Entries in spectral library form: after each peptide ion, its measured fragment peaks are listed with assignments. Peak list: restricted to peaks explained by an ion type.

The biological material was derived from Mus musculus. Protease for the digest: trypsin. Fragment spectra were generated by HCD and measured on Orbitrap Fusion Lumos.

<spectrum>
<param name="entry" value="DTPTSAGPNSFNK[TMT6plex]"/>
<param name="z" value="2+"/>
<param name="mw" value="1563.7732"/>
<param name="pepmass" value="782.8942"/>
<mz_values>171.113 181.097 189.087 199.108 212.103 230.170 286.140 296.124 299.135 376.276 459.748 468.262 473.293 488.259 490.319 496.772 637.387 674.857 706.408 724.420 821.436 838.462 918.488 935.515 974.526 975.510 992.536 1046.547 1063.573 1150.605 1251.653</mz_values>
<intensity_values>16 13 6 17 6 26 8 4 5 26 5 10 5 4 47 4 37 5 4 45 7 19 8 70 5 13 100 5 33 25 10</intensity_values>
<label>"internal TP-CO" "internal TP-H2O" "a(2)" "internal TP" "internal PN" "tag ion" "a(3)" "b(3)-H2O" "internal PNS" "y(1)" "y(6)-NH3²⁺" "y(6)²⁺" "y(2)-NH3" "y(7)-NH3²⁺" "y(2)" "y(7)²⁺" "y(3)" "y(11)²⁺" "y(4)-H2O" "y(4)" "y(5)-NH3" "y(5)" "y(6)-NH3" "y(6)" "y(7)-H2O" "y(7)-NH3" "y(7)" "y(8)-NH3" "y(8)" "y(9)" "y(10)"</label>
</spectrum>
Probability: 99%

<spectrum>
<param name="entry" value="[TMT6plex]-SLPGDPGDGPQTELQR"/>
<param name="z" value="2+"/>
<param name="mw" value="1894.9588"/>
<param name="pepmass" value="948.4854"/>
<mz_values>175.118 230.169 270.108 289.207 317.202 402.291 412.275 416.261 430.286 646.352 699.387 871.464 910.472 911.460 928.484 968.488 1025.511 1043.510 1100.532 1179.578 1180.558 1197.585 1466.686</mz_values>
<intensity_values>5 23 4 6 35 17 3 6 31 3 44 4 3 4 79 12 5 4 4 3 6 100 15</intensity_values>
<label>"y(1)" "tag ion" "internal PGD" "a(1)" "b(1)" "a(2)" "b(2)-H2O" "y(3)" "b(2)" "y(5)" "b(5)" "y(7)" "y(8)-H2O" "y(8)-NH3" "y(8)" "b(8)" "b(9)" "y(9)" "y(10)" "y(11)-H2O" "y(11)-NH3" "y(11)" "y(14)"</label>
</spectrum>
Probability: 99%